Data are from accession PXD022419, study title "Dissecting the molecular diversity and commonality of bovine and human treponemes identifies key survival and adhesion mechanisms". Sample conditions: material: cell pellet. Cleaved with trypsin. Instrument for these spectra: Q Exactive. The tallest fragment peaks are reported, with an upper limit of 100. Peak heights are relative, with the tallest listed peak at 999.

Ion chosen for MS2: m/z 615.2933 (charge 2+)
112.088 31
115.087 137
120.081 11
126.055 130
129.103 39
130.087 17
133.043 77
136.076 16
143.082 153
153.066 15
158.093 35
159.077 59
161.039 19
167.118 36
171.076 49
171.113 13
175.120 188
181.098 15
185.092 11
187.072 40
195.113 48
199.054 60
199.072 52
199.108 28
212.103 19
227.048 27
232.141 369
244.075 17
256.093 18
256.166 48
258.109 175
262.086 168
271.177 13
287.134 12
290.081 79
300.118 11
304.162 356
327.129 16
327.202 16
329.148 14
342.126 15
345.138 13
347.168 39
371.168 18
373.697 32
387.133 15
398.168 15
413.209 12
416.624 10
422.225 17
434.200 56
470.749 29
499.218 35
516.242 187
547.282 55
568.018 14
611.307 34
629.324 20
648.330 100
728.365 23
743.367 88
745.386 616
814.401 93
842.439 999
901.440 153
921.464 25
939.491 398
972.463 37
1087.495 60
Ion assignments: {"y1 +R": 175.120, "y2 +E": 304.162, "y4 +PD": 516.242, "y5 +I": 629.324, "y6 +N": 743.367, "y7 +A": 814.401, "y8 +S": 901.440, "y9 +A": 972.463, "y10 +D": 1087.495, "b2 +AA": 143.082, "b3 +D": 258.109, "b4 +A": 329.148, "y1-NH3": 158.093, "y2-NH3": 287.134, "y4-NH3": 499.218, "y5-H2O": 611.307, "b5-H2O": 398.168, "a2": 115.087, "int. ADAS": 345.138, "R-NH3 immonium": 112.088}
Top candidate: AADASANIPDER (prob. 99%)
Mods: none
Formula: C49H80N16O21
Calculated mass: 1228.5684 Da
Error: +3.0 ppm
Matched intensity: 31%
Order taken from the database: P9-D10